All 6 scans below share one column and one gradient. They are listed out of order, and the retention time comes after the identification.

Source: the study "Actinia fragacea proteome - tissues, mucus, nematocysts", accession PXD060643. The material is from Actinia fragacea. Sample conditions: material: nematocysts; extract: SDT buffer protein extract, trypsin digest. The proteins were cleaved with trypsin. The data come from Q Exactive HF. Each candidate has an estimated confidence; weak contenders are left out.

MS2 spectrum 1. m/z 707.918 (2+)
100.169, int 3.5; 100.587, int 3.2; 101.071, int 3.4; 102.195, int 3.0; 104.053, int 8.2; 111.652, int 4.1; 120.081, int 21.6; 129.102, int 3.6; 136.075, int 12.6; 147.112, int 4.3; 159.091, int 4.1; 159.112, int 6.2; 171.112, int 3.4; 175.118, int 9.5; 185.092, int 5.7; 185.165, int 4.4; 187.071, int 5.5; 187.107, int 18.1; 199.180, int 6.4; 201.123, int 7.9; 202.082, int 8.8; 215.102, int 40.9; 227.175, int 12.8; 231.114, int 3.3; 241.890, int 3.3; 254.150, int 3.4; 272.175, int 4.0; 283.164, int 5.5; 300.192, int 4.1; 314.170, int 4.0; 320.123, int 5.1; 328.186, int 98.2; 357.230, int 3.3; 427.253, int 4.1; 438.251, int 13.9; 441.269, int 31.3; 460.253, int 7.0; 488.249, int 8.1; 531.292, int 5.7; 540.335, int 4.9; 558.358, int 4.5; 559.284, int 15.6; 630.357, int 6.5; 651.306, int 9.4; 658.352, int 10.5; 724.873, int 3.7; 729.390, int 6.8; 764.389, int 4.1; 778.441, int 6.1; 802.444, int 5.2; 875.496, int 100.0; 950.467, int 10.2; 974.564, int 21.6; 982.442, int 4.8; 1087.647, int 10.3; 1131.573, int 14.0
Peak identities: 147.11 [y1 +K], 558.36 [y6], 778.44 [y8 +GY], 875.50 [y9 +P], 438.25 [y9(2+)], 974.56 [y10 +V], 1087.65 [y11 +I], 215.10 [b2 +DV], 328.19 [b3 +I], 441.27 [b4 +I], 540.34 [b5 +V], 129.10 [y1-H2O], 201.12 [y2-NH3], 187.11 [a2], 300.19 [a3], 171.11 [int. GL], 199.18 [int. II-CO], 227.18 [int. II], 254.15 [int. VPG], 488.25 [int. PGYGL], 559.28 [int. PGYGLA], 136.08 [immonium Y]
Best match: DVIIVPGYGLAVAK
Chance of being right: 0.99
Retention time: 70.3 min

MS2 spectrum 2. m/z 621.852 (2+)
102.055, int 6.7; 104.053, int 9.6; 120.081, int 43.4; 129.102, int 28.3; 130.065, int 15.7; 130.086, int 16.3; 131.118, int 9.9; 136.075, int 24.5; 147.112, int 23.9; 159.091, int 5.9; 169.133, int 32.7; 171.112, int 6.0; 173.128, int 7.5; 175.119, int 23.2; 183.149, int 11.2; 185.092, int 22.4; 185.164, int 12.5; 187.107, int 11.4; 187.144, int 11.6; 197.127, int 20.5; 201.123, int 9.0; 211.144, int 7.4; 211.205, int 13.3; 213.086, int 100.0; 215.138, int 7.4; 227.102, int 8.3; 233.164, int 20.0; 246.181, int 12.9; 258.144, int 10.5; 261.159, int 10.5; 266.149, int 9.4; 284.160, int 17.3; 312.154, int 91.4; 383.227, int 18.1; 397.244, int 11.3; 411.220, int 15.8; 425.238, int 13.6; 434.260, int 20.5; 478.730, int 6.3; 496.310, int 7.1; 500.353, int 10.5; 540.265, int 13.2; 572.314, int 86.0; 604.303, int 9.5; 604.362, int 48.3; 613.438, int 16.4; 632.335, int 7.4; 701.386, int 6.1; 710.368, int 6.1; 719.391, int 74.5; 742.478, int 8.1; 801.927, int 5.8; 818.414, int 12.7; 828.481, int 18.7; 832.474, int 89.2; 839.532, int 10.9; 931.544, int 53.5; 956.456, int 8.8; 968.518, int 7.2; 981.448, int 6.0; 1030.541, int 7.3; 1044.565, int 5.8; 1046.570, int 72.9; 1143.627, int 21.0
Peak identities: 147.11 [y1 +K], 246.18 [y2 +V], 434.26 [y4 +ST], 604.36 [y6 +GI], 719.39 [y7 +D], 832.47 [y8 +L], 931.54 [y9 +V], 1046.57 [y10 +D], 1143.63 [y11 +P], 572.31 [y11(2+)], 197.13 [b2 +VP], 312.15 [b3 +D], 411.22 [b4 +V], 129.10 [y1-H2O], 130.09 [y1-NH3], 701.39 [y7-H2O], 169.13 [a2], 284.16 [a3], 383.23 [a4], 171.11 [int. GI], 173.13 [int. IS-CO], 185.09 [int. PD-CO], 201.12 [int. IS], 213.09 [int. PD], 258.14 [int. GIS], 425.24 [int. PDVL], 540.27 [int. PDVLD]
Best match: VPDVLDGISTVK
Chance of being right: 0.99
Retention time: 56.1 min

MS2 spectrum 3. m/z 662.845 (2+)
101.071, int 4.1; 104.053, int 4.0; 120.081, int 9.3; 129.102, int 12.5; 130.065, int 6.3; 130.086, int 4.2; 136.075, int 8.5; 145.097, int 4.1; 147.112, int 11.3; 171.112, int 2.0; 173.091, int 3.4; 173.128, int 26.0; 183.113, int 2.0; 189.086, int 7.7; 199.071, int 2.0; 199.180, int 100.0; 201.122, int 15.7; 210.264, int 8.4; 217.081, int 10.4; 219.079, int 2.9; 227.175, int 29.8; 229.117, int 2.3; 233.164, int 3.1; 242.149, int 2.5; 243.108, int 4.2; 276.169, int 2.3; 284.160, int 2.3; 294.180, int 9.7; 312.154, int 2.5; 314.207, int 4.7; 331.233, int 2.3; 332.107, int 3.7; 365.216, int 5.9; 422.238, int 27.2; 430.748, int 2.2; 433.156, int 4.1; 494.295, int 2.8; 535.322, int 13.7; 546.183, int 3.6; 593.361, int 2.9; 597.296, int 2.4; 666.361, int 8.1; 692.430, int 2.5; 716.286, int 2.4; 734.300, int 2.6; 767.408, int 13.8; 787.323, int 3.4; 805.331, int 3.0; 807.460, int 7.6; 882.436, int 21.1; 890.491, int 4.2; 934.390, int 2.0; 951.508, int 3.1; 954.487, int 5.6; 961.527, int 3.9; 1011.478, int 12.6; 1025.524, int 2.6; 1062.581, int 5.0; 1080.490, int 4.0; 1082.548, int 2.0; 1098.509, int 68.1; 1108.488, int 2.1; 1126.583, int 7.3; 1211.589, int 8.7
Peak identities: 147.11 [y1 +K], 294.18 [y2 +F], 365.22 [y3 +A], 422.24 [y4 +G], 535.32 [y5 +L], 666.36 [y6 +M], 767.41 [y7 +T], 882.44 [y8 +D], 1011.48 [y9 +E], 1098.51 [y10 +S], 1211.59 [y11 +L], 227.18 [b2 +LL], 314.21 [b3 +S], 129.10 [y1-H2O], 130.09 [y1-NH3], 276.17 [y2-H2O], 1080.49 [y10-H2O], 597.30 [y11-H2O(2+)], 199.18 [a2], 171.11 [int. LG], 173.13 [int. LS-CO], 183.11 [int. LS-H2O], 189.09 [int. SE-CO], 199.07 [int. SE-H2O], 201.12 [int. LS], 217.08 [int. SE], 242.15 [int. LGA], 332.11 [int. SED], 433.16 [int. SEDT], 104.05 [immonium M], 120.08 [immonium F]
Best match: LLSEDTMLGAFK
Chance of being right: 0.99
Retention time: 64.2 min

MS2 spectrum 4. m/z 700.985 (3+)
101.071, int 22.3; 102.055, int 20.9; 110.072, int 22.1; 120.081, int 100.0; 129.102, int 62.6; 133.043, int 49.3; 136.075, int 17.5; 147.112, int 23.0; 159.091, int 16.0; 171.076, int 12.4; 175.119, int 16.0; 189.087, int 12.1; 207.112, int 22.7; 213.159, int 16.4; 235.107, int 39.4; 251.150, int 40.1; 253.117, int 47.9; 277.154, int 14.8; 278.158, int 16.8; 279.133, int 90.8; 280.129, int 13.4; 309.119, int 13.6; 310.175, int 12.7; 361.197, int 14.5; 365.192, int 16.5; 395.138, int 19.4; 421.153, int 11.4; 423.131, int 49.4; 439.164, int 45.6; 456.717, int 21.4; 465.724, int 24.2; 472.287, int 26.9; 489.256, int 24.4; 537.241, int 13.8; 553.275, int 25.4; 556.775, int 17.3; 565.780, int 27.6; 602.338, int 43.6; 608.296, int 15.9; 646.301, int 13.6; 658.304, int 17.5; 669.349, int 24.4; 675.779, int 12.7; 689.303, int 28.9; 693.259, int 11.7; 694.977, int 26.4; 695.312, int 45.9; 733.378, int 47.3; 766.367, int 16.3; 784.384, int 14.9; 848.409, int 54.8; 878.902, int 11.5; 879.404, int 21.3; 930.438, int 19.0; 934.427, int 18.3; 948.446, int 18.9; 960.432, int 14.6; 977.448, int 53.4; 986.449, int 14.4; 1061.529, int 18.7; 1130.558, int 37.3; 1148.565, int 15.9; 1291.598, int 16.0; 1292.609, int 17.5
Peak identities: 175.12 [y1 +R], 361.20 [y2 +W], 489.26 [y3 +Q], 602.34 [y4 +L], 733.38 [y5 +M], 848.41 [y6 +D], 977.45 [y7 +E], 553.28 [y8(2+) +K], 1291.60 [y10 +AD], 646.30 [y10(2+)], 878.90 [y14(2+)], 986.45 [y16(2+) +SQ], 934.43 [y15-NH3(2+)], 693.26 [b6-H2O], 675.78 [b12-H2O(2+)], 102.06 [a1], 189.09 [a2], 694.98 [prec-H2O(3+)], 695.31 [prec-NH3(3+)], 101.07 [immonium Q], 110.07 [immonium H], 159.09 [immonium W], 879.40 [y14(2+) isotope], 1292.61 [y10 isotope]
Best match: ESQDNHVADKEDMLQWR
Chance of being right: 0.99
Probably mixed in: IHNPPGGTSSLSFS (2+), giving 251.15 [b2], 253.12 [y2], 365.19 [b3], 948.45 [b10], 1061.53 [b11], 1148.57 [b12]
Retention time: 37.6 min

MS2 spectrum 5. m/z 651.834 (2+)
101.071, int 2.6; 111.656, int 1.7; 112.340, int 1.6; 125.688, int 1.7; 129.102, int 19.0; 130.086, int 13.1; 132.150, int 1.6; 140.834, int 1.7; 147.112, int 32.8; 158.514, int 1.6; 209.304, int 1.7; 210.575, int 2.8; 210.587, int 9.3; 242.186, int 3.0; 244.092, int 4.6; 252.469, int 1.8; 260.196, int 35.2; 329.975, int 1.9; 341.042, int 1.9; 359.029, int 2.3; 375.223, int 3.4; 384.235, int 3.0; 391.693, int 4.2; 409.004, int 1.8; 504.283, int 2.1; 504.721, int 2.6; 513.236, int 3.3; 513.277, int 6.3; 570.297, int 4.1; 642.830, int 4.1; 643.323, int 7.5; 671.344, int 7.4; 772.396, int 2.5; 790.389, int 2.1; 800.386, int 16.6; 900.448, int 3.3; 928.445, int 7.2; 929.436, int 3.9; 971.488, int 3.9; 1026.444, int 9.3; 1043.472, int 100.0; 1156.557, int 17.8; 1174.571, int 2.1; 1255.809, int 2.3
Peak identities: 147.11 [y1 +K], 260.20 [y2 +I], 375.22 [y3 +D], 790.39 [y7], 384.24 [b3 +RVQ], 513.28 [b4 +E], 570.30 [b5 +G], 671.34 [b6 +T], 800.39 [b7 +E], 928.45 [b8 +Q], 1043.47 [b9 +D], 1156.56 [b10 +I], 129.10 [y1-H2O], 130.09 [y1-NH3], 242.19 [y2-H2O], 391.69 [b7-H2O(2+)], 1026.44 [b9-NH3], 513.24 [b9-H2O(2+)], 772.40 [a7], 900.45 [a8], 642.83 [prec-H2O(2+)], 643.32 [prec-NH3(2+)], 244.09 [int. QD], 101.07 [immonium Q]
Best match: RVQEGTEQDIK
Chance of being right: 0.99
Retention time: 9.6 min

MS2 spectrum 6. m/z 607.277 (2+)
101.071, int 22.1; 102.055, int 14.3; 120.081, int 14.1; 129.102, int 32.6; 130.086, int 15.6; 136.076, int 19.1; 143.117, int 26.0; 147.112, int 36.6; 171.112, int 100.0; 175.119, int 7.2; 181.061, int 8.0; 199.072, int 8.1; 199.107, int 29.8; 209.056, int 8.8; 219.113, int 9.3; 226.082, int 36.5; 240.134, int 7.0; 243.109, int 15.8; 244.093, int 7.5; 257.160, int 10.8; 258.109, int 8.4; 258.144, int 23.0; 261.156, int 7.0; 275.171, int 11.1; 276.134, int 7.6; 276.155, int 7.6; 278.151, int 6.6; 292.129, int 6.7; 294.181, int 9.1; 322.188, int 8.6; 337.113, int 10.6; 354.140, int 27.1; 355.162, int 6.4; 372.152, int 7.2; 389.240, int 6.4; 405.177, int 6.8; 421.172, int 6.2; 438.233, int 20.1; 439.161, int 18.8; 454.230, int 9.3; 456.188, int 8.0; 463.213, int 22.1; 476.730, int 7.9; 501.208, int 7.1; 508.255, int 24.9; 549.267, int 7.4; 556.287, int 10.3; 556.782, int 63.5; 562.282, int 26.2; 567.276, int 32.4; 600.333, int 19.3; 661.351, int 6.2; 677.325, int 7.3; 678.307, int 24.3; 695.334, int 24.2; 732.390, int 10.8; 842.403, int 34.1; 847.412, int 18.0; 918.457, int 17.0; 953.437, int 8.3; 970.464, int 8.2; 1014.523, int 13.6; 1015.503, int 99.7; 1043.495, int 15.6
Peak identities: 147.11 [y1 +K], 275.17 [y2 +Q], 438.23 [y3 +Y], 567.28 [y4 +E], 695.33 [y5 +Q], 842.40 [y6 +F], 970.46 [y7 +Q], 244.09 [b2 +EN], 372.15 [b3 +Q], 129.10 [y1-H2O], 130.09 [y1-NH3], 257.16 [y2-H2O], 258.14 [y2-NH3], 549.27 [y4-H2O], 677.33 [y5-H2O], 678.31 [y5-NH3], 953.44 [y7-NH3], 476.73 [y7-H2O(2+)], 226.08 [b2-H2O], 354.14 [b3-H2O], 501.21 [b4-H2O], 102.06 [a1], 405.18 [int. FQE], 421.17 [int. QEY], 101.07 [immonium Q], 120.08 [immonium F], 136.08 [immonium Y]
Best match: ENQFQEYQK
Chance of being right: 0.99
Retention time: 21.7 min